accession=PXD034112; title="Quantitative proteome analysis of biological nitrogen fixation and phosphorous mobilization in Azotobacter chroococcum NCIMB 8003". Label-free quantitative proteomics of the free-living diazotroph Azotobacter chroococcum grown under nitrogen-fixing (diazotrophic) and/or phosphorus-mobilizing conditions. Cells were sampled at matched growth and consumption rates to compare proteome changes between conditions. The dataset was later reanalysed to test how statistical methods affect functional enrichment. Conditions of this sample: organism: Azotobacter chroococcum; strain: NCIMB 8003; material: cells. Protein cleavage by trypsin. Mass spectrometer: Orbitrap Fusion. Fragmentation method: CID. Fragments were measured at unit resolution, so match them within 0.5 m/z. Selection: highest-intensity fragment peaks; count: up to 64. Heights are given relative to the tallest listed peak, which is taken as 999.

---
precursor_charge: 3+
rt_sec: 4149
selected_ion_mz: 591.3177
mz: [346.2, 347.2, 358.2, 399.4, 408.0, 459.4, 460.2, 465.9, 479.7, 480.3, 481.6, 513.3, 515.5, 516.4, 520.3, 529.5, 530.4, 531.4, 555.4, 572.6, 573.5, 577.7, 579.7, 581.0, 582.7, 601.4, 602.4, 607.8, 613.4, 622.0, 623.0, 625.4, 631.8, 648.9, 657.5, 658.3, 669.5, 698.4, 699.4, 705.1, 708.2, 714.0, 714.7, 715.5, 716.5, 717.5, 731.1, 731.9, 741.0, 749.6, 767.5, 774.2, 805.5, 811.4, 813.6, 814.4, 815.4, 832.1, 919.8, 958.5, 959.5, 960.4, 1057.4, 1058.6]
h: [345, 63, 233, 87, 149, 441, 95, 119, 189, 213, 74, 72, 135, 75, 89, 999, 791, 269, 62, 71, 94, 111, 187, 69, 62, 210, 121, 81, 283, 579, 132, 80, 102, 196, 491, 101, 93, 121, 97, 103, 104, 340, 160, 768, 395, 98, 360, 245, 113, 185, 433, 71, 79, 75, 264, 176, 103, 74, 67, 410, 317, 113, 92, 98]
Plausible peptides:
1. DGHPLFSGFVNAALAQK, probability 99%
Modified residues: none; Chemical formula: C81H122N22O23; Mass error: +14.6 ppm; Cleavages seen: 9 of 16; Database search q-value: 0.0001; Neutral mass: 1770.931 Da; Order not fixed by the main ion series: D1-G8
Annotated peaks: 346.2 is y3; 358.2 is y7++; 408.0 is y8++; 459.4 is y4; 460.2 is y4 isotope; 479.7 is b9++; 481.6 is y9++; 513.3 is y5-NH3; 520.3 is b5 or b10-H2O++; 529.5 is b10++; 530.4 is y5; 531.4 is y5 isotope; 601.4 is y6; 622.0 is b12++; 657.5 is b13++; 698.4 is y7-NH3; 705.1 is b14-H2O++; 714.0 is b14++; 715.5 is y7; 716.5 is y7 isotope; 749.6 is b15++; 811.4 is b8; 813.6 is b16++; 958.5 is b9; 959.5 is b9 isotope